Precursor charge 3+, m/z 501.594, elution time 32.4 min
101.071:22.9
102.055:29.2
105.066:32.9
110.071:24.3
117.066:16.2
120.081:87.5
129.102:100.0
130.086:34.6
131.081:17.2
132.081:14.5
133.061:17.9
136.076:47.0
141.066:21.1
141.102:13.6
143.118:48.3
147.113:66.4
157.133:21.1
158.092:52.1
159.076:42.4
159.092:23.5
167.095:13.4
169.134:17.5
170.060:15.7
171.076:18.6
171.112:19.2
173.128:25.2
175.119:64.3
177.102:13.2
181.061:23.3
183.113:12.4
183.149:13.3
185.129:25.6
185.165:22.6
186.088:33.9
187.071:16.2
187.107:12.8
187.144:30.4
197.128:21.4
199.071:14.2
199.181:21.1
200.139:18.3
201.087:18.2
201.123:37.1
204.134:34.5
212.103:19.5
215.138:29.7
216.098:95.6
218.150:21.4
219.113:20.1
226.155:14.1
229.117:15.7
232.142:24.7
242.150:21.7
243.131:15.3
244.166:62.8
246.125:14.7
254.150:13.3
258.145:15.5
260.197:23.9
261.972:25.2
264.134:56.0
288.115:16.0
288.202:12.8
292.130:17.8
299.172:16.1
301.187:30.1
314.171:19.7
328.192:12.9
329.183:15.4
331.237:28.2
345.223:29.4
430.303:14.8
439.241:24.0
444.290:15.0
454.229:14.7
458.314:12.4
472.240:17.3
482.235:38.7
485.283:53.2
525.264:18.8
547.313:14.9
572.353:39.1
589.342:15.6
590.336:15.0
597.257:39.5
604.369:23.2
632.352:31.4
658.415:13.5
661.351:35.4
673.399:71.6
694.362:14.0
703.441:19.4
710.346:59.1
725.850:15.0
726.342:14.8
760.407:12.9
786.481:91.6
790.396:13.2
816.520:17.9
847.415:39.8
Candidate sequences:
- ASAELALGENSEALK 0.90
Mods: none | Chemical formula: C63H107N17O25 | Monoisotopic mass: 1501.7624 Da | Bond coverage: 9 of 14 | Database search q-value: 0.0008 | Protein: Aspartate aminotransferase, mitochondrial (GOT2, P08907) | Organism: Equus caballus | Neutral mass: 1501.760 Da
Peaks accounted for: {"imm(E)": 102.06, "y1-H2O": 129.10, "y1-NH3": 130.09, "a2": 131.08, "b2-H2O": 141.07, "y1": 147.11, "b2": 159.08, "b3-H2O": 212.10, "y2": 260.20, "y3": 331.24, "b5-H2O": 454.23, "b5": 472.24, "b6-H2O": 525.26, "y5": 547.31, "y6": 661.35, "y7": 790.40, "y8": 847.42}

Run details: The sample was taken from Equus caballus. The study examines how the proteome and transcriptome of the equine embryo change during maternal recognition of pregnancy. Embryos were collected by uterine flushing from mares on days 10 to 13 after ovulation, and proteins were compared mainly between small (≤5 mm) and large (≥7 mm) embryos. Sample details: material: embryo (conceptus). Proteins were digested with trypsin. Setup: Q Exactive HF, HCD.